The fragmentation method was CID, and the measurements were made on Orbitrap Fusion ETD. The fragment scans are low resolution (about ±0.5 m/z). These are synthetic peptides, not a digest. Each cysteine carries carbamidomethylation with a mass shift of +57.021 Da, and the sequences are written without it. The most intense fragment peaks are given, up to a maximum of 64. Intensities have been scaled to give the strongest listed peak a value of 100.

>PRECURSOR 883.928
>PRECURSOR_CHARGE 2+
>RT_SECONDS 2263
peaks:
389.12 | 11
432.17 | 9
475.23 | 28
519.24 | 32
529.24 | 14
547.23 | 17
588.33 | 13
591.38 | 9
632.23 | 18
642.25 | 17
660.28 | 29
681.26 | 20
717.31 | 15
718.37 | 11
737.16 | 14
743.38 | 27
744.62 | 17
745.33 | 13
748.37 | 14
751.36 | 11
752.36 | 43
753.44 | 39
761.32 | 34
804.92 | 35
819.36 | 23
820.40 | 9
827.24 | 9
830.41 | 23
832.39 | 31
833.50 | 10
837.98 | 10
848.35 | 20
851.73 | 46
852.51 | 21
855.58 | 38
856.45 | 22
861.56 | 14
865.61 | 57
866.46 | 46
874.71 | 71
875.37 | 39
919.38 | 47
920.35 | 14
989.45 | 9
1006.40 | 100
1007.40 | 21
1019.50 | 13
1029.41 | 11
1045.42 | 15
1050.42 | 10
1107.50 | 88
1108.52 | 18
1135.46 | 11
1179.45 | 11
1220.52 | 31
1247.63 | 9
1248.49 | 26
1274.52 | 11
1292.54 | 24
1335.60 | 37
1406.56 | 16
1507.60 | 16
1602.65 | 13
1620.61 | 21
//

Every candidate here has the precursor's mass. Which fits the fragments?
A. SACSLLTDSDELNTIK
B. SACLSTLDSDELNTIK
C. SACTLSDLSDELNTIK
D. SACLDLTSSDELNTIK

Pick D, SACLDLTSSDELNTIK.

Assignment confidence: 99%
Annotation: 475.23 (y4), 588.33 (y5), 717.31 (y6), 832.39 (y7), 919.38 (y8), 1006.40 (y9), 1107.50 (y10), 1220.52 (y11), 1335.60 (y12), 804.92 (y14^2), 432.17 (b4), 547.23 (b5), 660.28 (b6), 761.32 (b7), 848.35 (b8), 1050.42 (b10), 1179.45 (b11), 1292.54 (b12), 1406.56 (b13), 1507.60 (b14), 1620.61 (b15), 989.45 (y9-NH3), 529.24 (b5-H2O), 642.25 (b6-H2O), 743.38 (b7-H2O), 830.41 (b8-H2O), 1274.52 (b12-H2O), 1602.65 (b15-H2O), 632.23 (a6), 874.71 (p-H2O^2), 833.50 (y7 13C), 920.35 (y8 13C), 1007.40 (y9 13C), 1108.52 (y10 13C)